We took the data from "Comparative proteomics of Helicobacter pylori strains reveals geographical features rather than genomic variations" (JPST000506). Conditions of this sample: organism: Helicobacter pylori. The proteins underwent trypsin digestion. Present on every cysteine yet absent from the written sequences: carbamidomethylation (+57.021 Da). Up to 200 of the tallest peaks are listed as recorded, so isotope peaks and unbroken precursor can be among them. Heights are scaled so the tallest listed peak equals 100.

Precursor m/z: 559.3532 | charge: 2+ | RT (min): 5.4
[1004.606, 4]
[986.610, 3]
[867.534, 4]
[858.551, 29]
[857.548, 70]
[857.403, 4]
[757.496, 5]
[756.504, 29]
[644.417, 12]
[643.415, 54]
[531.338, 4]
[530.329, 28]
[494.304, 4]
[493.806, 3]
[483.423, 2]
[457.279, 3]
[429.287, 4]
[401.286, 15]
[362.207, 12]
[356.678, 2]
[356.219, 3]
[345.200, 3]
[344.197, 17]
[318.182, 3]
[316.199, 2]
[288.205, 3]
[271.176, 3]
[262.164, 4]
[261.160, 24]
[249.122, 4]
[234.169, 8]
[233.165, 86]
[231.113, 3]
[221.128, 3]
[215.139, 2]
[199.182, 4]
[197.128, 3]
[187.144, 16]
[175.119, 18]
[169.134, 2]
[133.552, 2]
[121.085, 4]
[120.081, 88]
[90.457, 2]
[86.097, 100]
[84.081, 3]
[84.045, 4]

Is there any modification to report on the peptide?
Negative.

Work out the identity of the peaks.
175.119 (y1), 288.205 (y2), 401.286 (y3), 530.329 (y4), 643.415 (y5), 756.504 (y6), 857.548 (y7), 1004.606 (y8), 261.160 (b2), 362.207 (b3), 271.176 (y2-NH3), 986.610 (y8-H2O), 493.806 (y8-H2O^2), 494.304 (y8-NH3^2), 344.197 (b3-H2O), 457.279 (b4-H2O), 233.165 (a2), 187.144 (int(TL-CO)), 197.128 (int(TL-H2O)), 215.139 (int(TL)), 221.128 (int(FT-CO)), 231.113 (int(FT-H2O)), 249.122 (int(FT)), 356.219 (int(LLE)), 84.045 (immonium E-H2O), 86.097 (immonium L/I), 120.081 (immonium F), 121.085 (immonium F+i), 234.169 (a2+i), 262.164 (b2+i), 345.200 (b3-H2O+i), 644.417 (y5+i), 858.551 (y7+i)

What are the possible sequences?
  IFTLLELLR - 99%